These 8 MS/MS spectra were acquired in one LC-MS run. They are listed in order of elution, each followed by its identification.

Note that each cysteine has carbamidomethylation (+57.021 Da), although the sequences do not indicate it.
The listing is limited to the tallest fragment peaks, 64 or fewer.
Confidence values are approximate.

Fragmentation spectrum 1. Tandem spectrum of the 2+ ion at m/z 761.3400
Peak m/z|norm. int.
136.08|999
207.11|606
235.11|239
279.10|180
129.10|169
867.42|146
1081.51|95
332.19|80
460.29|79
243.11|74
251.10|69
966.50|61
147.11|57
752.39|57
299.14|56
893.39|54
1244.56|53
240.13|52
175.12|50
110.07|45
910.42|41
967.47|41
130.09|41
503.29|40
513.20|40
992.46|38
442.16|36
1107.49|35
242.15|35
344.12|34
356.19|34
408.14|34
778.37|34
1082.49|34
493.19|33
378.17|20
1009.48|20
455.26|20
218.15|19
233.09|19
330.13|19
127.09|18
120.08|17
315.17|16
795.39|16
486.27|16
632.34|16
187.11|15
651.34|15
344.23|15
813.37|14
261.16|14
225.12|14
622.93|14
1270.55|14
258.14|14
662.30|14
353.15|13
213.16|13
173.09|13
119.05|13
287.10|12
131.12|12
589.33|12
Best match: [Carbamyl]-AYYDVDYEKNAK
Confidence: probable
Cleavages seen: 10 of 11
Marked peaks: y1 (147.11) | y2 (218.15) | y3 (332.19) | y4 (460.29) | y5 (589.33) | y6 (752.39) | y7 (867.42) | y8 (966.50) | y9 (1081.51) | y10 (1244.56) | y1-18 (129.10) | y1-17 (130.09) | y3-17 (315.17) | internal EK-18 (240.13) | internal YD-28 (251.10) | internal EK (258.14) | internal YD (279.10) | internal DVD (330.13) | internal YDV (378.17) | internal DYE (408.14) | internal YYD (442.16) | internal YDVD (493.19) | imm Y (136.08)

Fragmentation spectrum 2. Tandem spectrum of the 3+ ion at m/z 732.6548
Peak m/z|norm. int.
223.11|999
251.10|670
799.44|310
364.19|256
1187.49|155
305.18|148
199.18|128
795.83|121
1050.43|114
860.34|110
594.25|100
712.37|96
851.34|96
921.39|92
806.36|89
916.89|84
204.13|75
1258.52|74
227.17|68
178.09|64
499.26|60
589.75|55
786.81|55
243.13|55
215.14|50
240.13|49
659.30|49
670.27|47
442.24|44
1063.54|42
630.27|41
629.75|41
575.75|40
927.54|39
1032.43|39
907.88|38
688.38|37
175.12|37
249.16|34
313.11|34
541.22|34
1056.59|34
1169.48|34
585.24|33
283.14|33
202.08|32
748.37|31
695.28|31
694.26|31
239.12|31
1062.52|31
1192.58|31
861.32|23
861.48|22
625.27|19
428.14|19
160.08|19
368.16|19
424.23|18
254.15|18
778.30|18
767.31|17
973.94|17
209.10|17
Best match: SYLLEGGSMAHEDFCGHTGK
Confidence: secure
Cleavages seen: 15 of 19
Marked peaks: y2 (204.13) | y3 (305.18) | y4 (442.24) | y5 (499.26) | y6 (659.30) | y7 (806.36) | y8 (921.39) | y9 (1050.43) | y10 (1187.49) | y10^2+ (594.25) | y11 (1258.52) | y14^2+ (767.31) | y15^2+ (795.83) | y16^2+ (860.34) | y17^2+ (916.89) | b2 (251.10) | b3 (364.19) | y4-18 (424.23) | y9-18 (1032.43) | y10-18 (1169.48) | y10-18^2+ (585.24) | y15-18^2+ (786.81) | y16-18^2+ (851.34) | y17-18^2+ (907.88) | a2 (223.11) | internal LL-28 (199.18) | internal GGS (202.08) | internal AH (209.10) | internal LE-28 (215.14) | internal LL (227.17) | internal HT (239.12) | internal LE (243.13)

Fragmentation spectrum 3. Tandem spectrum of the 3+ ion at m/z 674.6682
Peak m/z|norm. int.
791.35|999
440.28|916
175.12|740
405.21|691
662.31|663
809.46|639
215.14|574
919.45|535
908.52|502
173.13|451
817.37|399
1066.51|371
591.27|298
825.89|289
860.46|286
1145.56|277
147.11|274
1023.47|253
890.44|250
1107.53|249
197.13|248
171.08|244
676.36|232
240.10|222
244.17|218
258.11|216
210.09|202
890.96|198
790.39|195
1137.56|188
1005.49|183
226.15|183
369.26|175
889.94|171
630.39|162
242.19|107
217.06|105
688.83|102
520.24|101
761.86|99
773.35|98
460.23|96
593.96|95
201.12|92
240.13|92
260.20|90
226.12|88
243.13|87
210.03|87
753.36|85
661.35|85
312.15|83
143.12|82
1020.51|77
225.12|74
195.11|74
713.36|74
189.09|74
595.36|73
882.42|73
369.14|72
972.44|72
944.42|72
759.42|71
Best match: [Carbamyl]-SLKQEQQAFKEAADTER
Confidence: secure
Cleavages seen: 12 of 16
Marked peaks: y1 (175.12) | y3 (405.21) | y4 (520.24) | y5 (591.27) | y6 (662.31) | y7 (791.35) | y8 (919.45) | y8^2+ (460.23) | y9 (1066.51) | y10 (1137.56) | y13^2+ (761.86) | y14^2+ (825.89) | y15^2+ (889.94) | y7-18 (773.35) | y12-17^2+ (688.83) | y14-17^2+ (817.37) | b2-18 (226.12) | internal AAD (258.11) | y15^2+ isotope (890.44)

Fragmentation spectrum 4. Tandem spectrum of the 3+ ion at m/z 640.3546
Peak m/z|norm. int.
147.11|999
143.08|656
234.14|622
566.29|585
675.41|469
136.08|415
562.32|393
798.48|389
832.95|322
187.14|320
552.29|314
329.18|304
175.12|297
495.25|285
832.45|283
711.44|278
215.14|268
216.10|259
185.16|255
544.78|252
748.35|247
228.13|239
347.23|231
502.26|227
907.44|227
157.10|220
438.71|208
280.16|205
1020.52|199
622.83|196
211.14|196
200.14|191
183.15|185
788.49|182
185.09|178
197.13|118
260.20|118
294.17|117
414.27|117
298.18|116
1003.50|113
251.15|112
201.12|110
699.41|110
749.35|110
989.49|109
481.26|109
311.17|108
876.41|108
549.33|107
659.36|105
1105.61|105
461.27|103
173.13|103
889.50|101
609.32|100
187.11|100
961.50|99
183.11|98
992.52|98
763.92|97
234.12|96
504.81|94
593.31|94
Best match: [Carbamyl]-VLHRPNQDQILTNLSK
Confidence: secure
Cleavages seen: 12 of 15
Marked peaks: y1 (147.11) | y2 (234.14) | y3 (347.23) | y4 (461.27) | y5 (562.32) | y6 (675.41) | y7 (788.49) | y13^2+ (763.92) | y14^2+ (832.45) | b1 (143.08) | b4 (549.33) | b8 (1003.50) | b8^2+ (502.26) | b9^2+ (566.29) | b10^2+ (622.83) | internal LTN-18 (311.17) | internal LTN (329.18) | y14^2+ isotope (832.95)

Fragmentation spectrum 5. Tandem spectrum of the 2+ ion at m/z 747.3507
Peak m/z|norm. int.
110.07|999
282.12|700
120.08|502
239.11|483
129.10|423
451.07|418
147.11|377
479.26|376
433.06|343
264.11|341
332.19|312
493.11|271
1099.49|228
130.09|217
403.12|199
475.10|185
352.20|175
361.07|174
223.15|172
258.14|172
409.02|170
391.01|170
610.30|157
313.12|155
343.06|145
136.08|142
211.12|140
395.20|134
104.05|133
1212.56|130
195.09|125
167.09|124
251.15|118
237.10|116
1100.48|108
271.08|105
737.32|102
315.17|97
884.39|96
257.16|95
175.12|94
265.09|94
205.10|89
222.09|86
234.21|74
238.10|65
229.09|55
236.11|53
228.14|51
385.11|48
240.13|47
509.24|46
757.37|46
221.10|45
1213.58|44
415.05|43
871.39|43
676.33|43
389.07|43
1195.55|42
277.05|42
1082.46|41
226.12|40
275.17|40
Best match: [Carbamyl]-THLNNNFMFGQK
Confidence: secure
Cleavages seen: 9 of 11
Marked peaks: y1 (147.11) | y2 (275.17) | y3 (332.19) | y4 (479.26) | y5 (610.30) | y6 (757.37) | y9 (1099.49) | b2 (282.12) | b3 (395.20) | b4 (509.24) | b6 (737.32) | b7 (884.39) | y1-18 (129.10) | y1-17 (130.09) | y2-18 (257.16) | y2-17 (258.14) | y3-17 (315.17) | y9-17 (1082.46) | y10-17 (1195.55) | b2-18 (264.11) | internal FG (205.10) | internal HL-28 (223.15) | internal LN (228.14) | internal NN (229.09) | internal HL (251.15) | imm M (104.05) | imm H (110.07) | imm F (120.08)

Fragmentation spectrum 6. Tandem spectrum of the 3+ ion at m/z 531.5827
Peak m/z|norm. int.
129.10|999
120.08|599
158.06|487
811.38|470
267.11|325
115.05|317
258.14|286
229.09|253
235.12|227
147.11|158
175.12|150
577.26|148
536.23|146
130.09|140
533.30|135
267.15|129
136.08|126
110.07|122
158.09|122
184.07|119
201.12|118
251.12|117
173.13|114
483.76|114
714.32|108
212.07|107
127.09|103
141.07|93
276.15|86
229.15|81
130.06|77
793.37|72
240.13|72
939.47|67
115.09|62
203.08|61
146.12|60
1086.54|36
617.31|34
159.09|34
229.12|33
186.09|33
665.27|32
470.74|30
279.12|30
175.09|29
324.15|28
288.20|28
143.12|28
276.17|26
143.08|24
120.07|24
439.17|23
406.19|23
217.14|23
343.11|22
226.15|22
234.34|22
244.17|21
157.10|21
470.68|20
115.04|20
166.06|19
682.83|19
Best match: [Carbamyl]-NAMFFKPHWDEK
Confidence: secure
Cleavages seen: 10 of 11
Marked peaks: y1 (147.11) | y2 (276.15) | y4 (577.26) | y5 (714.32) | y6 (811.38) | y6^2+ (406.19) | y7 (939.47) | y8 (1086.54) | y9^2+ (617.31) | y10^2+ (682.83) | b1 (158.06) | b2 (229.09) | y1-18 (129.10) | y1-17 (130.09) | y2-18 (258.14) | y6-18 (793.37) | b2-17 (212.07) | b3-17 (343.11) | a1 (130.06) | internal AM-28 (175.09) | internal AM (203.08) | internal KP (226.15) | internal PH (235.12) | internal MF-28 (251.12) | internal MF (279.12) | internal HW (324.15) | internal HWD (439.17) | internal PHWD (536.23) | internal PHWDE (665.27) | imm H (110.07) | imm F (120.08) | imm W (159.09)

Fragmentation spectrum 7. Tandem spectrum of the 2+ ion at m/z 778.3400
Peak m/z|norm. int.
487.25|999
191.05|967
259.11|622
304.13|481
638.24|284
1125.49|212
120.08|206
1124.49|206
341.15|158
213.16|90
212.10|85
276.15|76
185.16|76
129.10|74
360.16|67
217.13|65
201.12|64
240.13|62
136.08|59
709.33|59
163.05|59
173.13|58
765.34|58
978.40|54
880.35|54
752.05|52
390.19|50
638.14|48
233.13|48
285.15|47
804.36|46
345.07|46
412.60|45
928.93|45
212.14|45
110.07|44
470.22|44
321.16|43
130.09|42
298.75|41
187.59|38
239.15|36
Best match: [Carbamyl]-M[Oxidation]LQPFDYDPNEK
Confidence: secure
Cleavages seen: 7 of 11
Marked peaks: y2 (276.15) | y3 (390.19) | y4 (487.25) | y6 (765.34) | y9 (1124.49) | b1 (191.05) | b2 (304.13) | y1-18 (129.10) | y1-17 (130.09) | y4-17 (470.22) | b2-64 (240.13) | a1 (163.05) | internal PN (212.10) | internal PNE (341.15) | internal PFD (360.16) | imm F (120.08) | imm Y (136.08) | y9 isotope (1125.49)

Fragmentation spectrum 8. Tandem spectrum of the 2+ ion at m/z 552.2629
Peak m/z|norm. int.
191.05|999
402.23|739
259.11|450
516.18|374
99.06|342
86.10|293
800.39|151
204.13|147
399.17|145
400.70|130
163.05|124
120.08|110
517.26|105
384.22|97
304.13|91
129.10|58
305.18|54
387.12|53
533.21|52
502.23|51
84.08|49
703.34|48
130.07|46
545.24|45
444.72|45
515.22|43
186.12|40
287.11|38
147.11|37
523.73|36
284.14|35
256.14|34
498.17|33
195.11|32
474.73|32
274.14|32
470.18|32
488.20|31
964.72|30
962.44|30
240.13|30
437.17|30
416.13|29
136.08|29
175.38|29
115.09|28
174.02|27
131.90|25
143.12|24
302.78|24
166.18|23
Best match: [Carbamyl]-M[Oxidation]LPWDPTGK
Confidence: secure
Cleavages seen: 8 of 8
Marked peaks: y1 (147.11) | y2 (204.13) | y3 (305.18) | y4 (402.23) | y5 (517.26) | y6 (703.34) | y7 (800.39) | y7^2+ (400.70) | b1 (191.05) | b2 (304.13) | y1-18 (129.10) | y2-18 (186.12) | y4-18 (384.22) | b2-64 (240.13) | a1 (163.05) | internal PW-28 (256.14) | internal PW (284.14) | internal PWD (399.17) | imm K-17 (84.08) | imm L/I (86.10)

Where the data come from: Organism: Homo sapiens. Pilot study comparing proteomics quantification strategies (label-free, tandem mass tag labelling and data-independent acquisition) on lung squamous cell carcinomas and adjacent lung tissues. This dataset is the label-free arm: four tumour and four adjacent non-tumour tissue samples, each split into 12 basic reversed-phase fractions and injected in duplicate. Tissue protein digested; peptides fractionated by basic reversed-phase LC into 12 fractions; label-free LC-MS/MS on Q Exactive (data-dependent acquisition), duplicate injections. The sample: material: lung tissue; clinical group: lung squamous cell carcinoma tumor; method: label-free LC-MS/MS, Q Exactive, basic reversed-phase fractionation; fraction: bRPLC fraction 01. Tandem mass spectra were obtained by HCD.